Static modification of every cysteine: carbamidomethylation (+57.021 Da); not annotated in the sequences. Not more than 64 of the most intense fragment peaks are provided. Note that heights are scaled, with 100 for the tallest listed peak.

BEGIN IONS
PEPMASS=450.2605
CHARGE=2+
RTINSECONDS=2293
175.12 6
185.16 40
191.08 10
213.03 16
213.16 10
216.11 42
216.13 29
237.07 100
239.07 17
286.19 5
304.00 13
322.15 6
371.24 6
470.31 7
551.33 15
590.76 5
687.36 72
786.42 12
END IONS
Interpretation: LVGCVVPR
Confidence in the match: 0.99
Next best: none in contention
Monoisotopic mass: 898.5059 Da
Mass error: +0.7 ppm
Backbone bonds with an ion: 4 of 7
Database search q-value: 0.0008
From protein: Regucalcin (rgn, Q6TLF6)
Residues: 57-64
Organism: Danio rerio
Observed mass: 898.506 Da
Residues the ladder does not order: L1-V2, G3-C4, V6-P7
Explained peaks: 175.12 is y1; 185.16 is a2; 213.16 is b2; 371.24 is y3; 470.31 is y4; 687.36 is y6

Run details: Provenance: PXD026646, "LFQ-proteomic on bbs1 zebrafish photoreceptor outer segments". Sample species: Danio rerio. The sample: material: photoreceptor outer segments (retina); genotype: bbs1 knockout; time: adult, 5 months; extract: sucrose gradient enriched outer segments. Protein cleavage by trypsin. Instrument used: Q Exactive HF. Fragmentation used: HCD.